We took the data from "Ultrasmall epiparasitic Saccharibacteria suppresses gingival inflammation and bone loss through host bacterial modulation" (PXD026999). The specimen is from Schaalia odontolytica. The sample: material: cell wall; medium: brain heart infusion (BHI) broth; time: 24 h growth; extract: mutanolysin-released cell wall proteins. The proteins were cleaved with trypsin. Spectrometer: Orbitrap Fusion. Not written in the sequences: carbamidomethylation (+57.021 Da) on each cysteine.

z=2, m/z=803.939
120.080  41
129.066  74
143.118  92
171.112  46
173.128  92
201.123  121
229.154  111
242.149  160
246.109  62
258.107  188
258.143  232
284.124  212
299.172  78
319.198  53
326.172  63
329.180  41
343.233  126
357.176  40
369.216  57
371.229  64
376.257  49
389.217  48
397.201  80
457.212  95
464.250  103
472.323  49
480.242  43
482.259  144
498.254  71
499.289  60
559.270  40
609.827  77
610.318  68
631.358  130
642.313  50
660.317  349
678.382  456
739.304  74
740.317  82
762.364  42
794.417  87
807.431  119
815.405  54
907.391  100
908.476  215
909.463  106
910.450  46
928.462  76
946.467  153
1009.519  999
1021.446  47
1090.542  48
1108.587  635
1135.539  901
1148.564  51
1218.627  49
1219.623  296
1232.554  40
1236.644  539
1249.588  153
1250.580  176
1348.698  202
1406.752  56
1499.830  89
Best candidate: SLGIQVTTEPVYATK
ID confidence: high
PTMs: none; Elemental formula: C72H119N17O24; Calculated monoisotopic mass: 1605.8614 Da; Bond coverage: 10 of 14
Peak assignments: 143.12: internal LG-CO | 171.11: internal LG | 173.13: a2+ | 201.12: b2+ | 242.15: internal IQ | 258.14: b3+ | 299.17: internal GIQ | 319.20: y3+ | 326.17: internal EPV | 329.18: internal QVT | 343.23: a4+ | 371.23: b4+ | 464.25: y4-H2O+ | 482.26: y4+ | 499.29: b5+ | 609.83: y11-H2O++ | 610.32: y11-NH3++ | 678.38: y6+ | 807.43: y7+ | 908.48: y8+ | 1009.52: y9+ | 1108.59: y10+ | 1218.63: y11-H2O+ | 1219.62: y11-NH3+ | 1236.64: y11+ | 1406.75: y13+